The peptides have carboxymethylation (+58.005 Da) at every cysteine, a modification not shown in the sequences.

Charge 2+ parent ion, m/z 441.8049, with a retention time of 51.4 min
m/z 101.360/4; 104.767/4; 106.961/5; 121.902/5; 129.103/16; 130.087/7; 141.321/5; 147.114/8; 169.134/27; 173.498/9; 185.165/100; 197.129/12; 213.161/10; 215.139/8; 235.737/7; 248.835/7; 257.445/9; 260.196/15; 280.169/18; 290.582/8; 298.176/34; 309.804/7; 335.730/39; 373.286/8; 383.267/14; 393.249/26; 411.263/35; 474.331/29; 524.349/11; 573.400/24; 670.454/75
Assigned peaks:
y1-H2O	129.103
y1-NH3	130.087
y1	147.114
PV-CO internal	169.134
a2	185.165
PV internal	197.129
b2	213.161
TI internal	215.139
y2	260.196
PVT-H2O internal	280.169
PVT internal	298.176
y6++	335.730
y3	373.286
y7-H2O++	383.267
IPVT internal	411.263
y4	474.331
PVTII internal	524.349
y5	573.400
y6	670.454
Interpretation: VIPVTIIK, probability 0.99
Mods: none; Mass error: +0.3 ppm; Share of listed intensity explained: 84%; Cleavages seen: 6 of 7; Measured neutral mass: 881.595 Da; Residues whose order the peaks leave open: V1-I2

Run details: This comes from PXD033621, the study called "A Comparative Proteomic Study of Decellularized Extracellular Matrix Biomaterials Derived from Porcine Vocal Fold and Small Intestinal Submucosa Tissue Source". Species sampled: Sus scrofa. Conditions of this sample: material: vocal fold; treatment: decellularized. The peptides come from proteins digested with trypsin. Note that the instrument was Orbitrap Fusion.